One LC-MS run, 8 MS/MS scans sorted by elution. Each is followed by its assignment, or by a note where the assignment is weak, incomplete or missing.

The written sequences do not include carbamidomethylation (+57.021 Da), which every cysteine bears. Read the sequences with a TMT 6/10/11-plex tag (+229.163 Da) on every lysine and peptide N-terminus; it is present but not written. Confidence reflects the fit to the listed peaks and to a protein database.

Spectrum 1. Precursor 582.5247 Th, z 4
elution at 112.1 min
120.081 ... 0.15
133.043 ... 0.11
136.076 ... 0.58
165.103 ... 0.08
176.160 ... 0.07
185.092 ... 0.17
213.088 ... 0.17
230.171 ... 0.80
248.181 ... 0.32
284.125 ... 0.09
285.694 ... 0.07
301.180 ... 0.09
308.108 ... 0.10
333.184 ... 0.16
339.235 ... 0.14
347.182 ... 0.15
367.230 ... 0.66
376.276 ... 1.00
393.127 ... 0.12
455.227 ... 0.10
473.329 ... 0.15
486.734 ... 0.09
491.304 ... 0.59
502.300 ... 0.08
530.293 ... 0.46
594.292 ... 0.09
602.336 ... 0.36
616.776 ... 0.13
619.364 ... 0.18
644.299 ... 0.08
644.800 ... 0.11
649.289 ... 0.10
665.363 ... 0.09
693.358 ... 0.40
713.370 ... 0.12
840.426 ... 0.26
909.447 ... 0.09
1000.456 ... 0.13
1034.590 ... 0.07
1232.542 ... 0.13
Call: HYYFCM[Oxidation]MTEAEQDK
Match probability: 0.45
Alternative assignments: HYYFCMM[Oxidation]TEAEQDK [0.45]
These differ only in where the modification sits.
Precursor neutral mass: 2326.070 Da
Ion assignments for the first candidate: 376.28: y1; 491.30: y2; 619.36: y3; 367.23: b1; 530.29: b2; 693.36: b3; 347.18: b3++; 840.43: b4; 1000.46: b5; 602.34: y3-NH3; 301.18: y3-H2O++; 339.24: a1; 502.30: a2; 665.36: a3; 308.11: int FC; 120.08: imm F; 133.04: imm C(cam); 136.08: imm Y; 230.17: intact tag

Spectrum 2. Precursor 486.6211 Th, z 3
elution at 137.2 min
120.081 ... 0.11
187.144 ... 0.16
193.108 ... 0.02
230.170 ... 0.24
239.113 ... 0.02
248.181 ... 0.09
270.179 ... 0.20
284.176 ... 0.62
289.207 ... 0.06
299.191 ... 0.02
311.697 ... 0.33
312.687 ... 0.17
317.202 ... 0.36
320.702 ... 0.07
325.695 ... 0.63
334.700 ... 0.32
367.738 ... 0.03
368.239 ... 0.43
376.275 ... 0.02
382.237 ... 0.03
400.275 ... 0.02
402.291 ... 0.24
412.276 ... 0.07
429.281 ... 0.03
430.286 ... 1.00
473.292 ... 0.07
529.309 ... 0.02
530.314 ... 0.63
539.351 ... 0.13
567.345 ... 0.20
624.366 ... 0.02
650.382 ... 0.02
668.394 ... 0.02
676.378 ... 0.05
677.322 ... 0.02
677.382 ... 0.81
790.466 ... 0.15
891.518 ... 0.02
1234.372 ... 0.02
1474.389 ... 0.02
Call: SLHTLFGD[Dehydrated]K
Match probability: 0.90
PTMs: dehydration on D8; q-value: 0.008; Precursor neutral mass: 1456.841 Da; Stretches of unproven order: none
Ion assignments: 376.28: y1; 473.29: y2; 530.31: y3; 677.38: y4; 790.47: y5; 891.52: y6; 317.20: b1; 430.29: b2; 567.35: b3; 284.18: b3++; 668.39: b4; 334.70: b4++; 412.28: b2-H2O; 650.38: b4-H2O; 325.70: b4-H2O++; 382.24: b5-H2O++; 289.21: a1; 402.29: a2; 539.35: a3; 239.11: int HT; 120.08: imm F; 230.17: intact tag

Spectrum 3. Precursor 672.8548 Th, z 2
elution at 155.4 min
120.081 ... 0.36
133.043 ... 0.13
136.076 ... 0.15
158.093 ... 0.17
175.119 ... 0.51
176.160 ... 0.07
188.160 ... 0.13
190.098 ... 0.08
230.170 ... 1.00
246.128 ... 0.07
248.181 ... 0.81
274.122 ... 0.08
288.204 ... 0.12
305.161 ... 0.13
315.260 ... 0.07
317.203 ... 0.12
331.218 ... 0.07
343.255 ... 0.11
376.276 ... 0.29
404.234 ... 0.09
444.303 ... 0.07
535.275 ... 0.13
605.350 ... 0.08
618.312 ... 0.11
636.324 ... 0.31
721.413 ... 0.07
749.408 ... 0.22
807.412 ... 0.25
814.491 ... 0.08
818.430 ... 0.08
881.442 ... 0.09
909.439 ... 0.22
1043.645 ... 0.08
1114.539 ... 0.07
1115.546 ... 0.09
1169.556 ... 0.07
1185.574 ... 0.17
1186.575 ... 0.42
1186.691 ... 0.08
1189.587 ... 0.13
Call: SSMTLCLFR picked at isotope +1
Match probability: 0.99
PTMs: only the fixed ones; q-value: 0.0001; Precursor neutral mass: 1343.695 Da (M+1 peak); Stretches of unproven order: L7-F8
Ion assignments: 175.12: y1; 317.20: b1; 404.23: b2; 535.28: b3; 636.32: b4; 749.41: b5; 909.44: b6; 158.09: y1-NH3; 305.16: y2-NH3; 618.31: b4-H2O; 721.41: a5; 881.44: a6; 120.08: imm F; 133.04: imm C(cam); 230.17: intact tag

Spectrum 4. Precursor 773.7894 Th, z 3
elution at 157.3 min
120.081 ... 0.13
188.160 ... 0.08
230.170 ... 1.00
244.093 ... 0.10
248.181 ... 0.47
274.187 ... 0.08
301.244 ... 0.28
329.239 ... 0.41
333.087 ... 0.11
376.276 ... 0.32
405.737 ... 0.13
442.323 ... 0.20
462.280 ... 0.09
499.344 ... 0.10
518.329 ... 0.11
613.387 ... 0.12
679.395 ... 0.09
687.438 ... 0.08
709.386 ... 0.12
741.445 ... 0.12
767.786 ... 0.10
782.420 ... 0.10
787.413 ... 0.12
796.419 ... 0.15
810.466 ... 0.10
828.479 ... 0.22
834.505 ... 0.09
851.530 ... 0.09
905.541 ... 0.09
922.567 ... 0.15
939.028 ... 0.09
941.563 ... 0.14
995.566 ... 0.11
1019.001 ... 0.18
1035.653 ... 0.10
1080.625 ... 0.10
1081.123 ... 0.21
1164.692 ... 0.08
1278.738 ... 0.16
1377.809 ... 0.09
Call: VIGNQSLVNELAFTARK picked at isotope +1
Match probability: 0.99
PTMs: only the fixed ones; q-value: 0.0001; Precursor neutral mass: 2318.346 Da (M+1 peak); Stretches of unproven order: F13-R16
Ion assignments: 376.28: y1; 851.53: y5; 922.57: y6; 1035.65: y7; 518.33: y7++; 1164.69: y8; 1278.74: y9; 1377.81: y10; 939.03: y15++; 995.57: y16++; 329.24: b1; 442.32: b2; 499.34: b3; 613.39: b4; 741.45: b5; 828.48: b6; 941.56: b7; 687.44: y4-NH3; 834.51: y5-NH3; 905.54: y6-NH3; 810.47: b6-H2O; 301.24: a1; 767.79: parent-NH3+++; 244.09: int NE; 120.08: imm F; 230.17: intact tag

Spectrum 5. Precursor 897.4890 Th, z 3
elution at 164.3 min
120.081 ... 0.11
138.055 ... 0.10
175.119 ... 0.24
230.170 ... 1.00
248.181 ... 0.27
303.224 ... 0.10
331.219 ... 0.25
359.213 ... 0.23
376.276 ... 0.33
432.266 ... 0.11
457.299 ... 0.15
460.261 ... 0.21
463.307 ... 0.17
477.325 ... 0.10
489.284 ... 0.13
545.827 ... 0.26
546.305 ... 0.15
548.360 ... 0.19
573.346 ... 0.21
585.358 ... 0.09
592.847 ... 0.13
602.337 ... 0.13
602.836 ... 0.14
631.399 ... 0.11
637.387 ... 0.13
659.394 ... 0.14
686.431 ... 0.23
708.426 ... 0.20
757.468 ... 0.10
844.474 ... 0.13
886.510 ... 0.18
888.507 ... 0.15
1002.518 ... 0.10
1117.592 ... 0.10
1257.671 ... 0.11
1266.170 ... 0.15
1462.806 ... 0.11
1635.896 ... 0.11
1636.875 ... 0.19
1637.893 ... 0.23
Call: ETLIAEIEELDRQNQEATK picked at isotope +2
Match probability: 0.98
PTMs: only the fixed ones; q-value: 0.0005; Precursor neutral mass: 2689.445 Da (M+2 peak); Stretches of unproven order: I7-E9, L10-D11, R12-E16
Ion assignments: 376.28: y1; 477.33: y2; 548.36: y3; 602.34: y8++; 359.21: b1; 460.26: b2; 573.35: b3; 686.43: b4; 757.47: b5; 886.51: b6; 1257.67: b9; 659.39: y4-H2O; 331.22: a1; 432.27: a2; 230.17: intact tag; 602.84: y8++ isotope

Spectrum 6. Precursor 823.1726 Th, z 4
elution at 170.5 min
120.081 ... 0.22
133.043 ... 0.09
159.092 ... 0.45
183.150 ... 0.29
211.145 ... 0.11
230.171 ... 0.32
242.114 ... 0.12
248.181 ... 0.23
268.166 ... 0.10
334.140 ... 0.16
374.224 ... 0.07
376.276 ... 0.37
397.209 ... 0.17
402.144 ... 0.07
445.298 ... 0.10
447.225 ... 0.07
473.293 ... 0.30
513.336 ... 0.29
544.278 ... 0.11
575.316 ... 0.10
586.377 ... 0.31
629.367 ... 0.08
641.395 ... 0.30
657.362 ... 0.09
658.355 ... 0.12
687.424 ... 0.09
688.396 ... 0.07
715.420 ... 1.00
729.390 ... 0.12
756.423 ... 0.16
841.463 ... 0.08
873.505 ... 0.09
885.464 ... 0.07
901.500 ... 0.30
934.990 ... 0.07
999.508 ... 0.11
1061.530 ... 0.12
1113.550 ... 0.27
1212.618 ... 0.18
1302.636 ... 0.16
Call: SGVLEWCTGTVPIGEFLVNNEDGAHK picked at isotope +2
Match probability: 0.99
PTMs: only the fixed ones; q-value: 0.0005; Precursor neutral mass: 3288.661 Da (M+2 peak); Stretches of unproven order: S1-G2, T8-V11, P12-L17, G23-A24
Ion assignments: 376.28: y1; 513.34: y2; 641.40: y4; 756.42: y5; 885.46: y6; 999.51: y7; 1113.55: y8; 1212.62: y9; 934.99: y15++; 374.22: b2; 473.29: b3; 586.38: b4; 715.42: b5; 901.50: b6; 1061.53: b7; 1302.64: b10-H2O; 445.30: a3; 687.42: a5; 873.51: a6; 183.15: int PI-CO; 211.15: int PI; 268.17: int PIG; 334.14: int GEF; 397.21: int PIGE; 447.23: int IGEF; 544.28: int PIGEF; 657.36: int PIGEFL; 120.08: imm F; 133.04: imm C(cam); 159.09: imm W; 230.17: intact tag

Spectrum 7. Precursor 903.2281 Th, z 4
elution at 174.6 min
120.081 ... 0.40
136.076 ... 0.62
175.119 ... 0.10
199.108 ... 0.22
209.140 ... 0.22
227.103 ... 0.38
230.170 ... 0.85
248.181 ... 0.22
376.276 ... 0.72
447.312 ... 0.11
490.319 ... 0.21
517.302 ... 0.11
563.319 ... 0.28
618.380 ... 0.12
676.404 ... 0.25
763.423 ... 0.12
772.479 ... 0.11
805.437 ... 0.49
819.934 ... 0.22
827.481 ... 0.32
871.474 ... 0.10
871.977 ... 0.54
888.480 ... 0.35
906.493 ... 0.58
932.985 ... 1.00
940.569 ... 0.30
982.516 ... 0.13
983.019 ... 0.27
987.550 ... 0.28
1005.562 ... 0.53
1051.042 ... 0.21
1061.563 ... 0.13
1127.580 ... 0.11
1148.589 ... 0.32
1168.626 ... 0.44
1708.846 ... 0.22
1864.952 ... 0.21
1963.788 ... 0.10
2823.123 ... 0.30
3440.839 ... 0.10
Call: WFLETVYPELHVPEDRPGFFGMLQNK picked at isotope +2
Match probability: 0.99
PTMs: only the fixed ones; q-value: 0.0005; Precursor neutral mass: 3608.883 Da (M+2 peak); Stretches of unproven order: W1-F2, E4-T5, P8-L10, P13-E14, D15-L23
Ion assignments: 376.28: y1; 490.32: y2; 618.38: y3; 819.93: y12++; 1864.95: y14; 932.99: y14++; 982.52: y15++; 1051.04: y16++; 563.32: b2; 676.40: b3; 906.49: b5; 1005.56: b6; 1168.63: b7; 888.48: b5-H2O; 987.55: b6-H2O; 199.11: int PE-CO; 227.10: int PE; 120.08: imm F; 136.08: imm Y; 230.17: intact tag; 983.02: y15++ isotope

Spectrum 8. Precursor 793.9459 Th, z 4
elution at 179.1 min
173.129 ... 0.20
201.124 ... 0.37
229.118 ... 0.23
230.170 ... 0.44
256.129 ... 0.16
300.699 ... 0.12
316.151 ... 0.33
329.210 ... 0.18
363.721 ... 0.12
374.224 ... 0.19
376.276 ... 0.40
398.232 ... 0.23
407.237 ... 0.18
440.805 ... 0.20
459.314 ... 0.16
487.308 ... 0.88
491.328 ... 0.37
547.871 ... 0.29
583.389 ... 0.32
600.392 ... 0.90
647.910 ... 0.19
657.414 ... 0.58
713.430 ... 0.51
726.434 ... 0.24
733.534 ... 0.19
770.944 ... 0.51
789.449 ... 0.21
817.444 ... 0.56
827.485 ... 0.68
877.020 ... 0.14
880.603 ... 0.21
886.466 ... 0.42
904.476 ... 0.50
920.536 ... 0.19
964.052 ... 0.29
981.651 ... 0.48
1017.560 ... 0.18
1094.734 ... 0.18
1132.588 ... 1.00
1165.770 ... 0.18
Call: GSLLGCSIDISSVLDMEAITFKK picked at isotope +1
Match probability: 0.99
PTMs: only the fixed ones; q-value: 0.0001; Precursor neutral mass: 3171.754 Da (M+1 peak); Stretches of unproven order: G1-S2
Ion assignments: 376.28: y1; 733.53: y2; 880.60: y3; 440.81: y3++; 981.65: y4; 491.33: y4++; 1094.73: y5; 547.87: y5++; 1165.77: y6; 583.39: y6++; 647.91: y7++; 713.43: y8++; 770.94: y9++; 827.49: y10++; 877.02: y11++; 920.54: y12++; 964.05: y13++; 374.22: b2; 487.31: b3; 600.39: b4; 657.41: b5; 817.44: b6; 904.48: b7; 1017.56: b8; 1132.59: b9; 886.47: b7-H2O; 459.31: a3; 789.45: a6; 173.13: int SL-CO; 201.12: int SL; 229.12: int ID; 316.15: int SID; 230.17: intact tag

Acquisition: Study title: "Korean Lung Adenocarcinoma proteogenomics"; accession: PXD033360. The biological material was derived from Homo sapiens. Sample details: material: lung tissue; clinical group: never-smoker lung adenocarcinoma without EGFR or ALK alteration; extract: tryptic peptides, high-pH reversed-phase fraction, global proteome; fraction: 20. The enzyme used for digestion was trypsin. Instrument used: Q Exactive. Fragmentation used: HCD.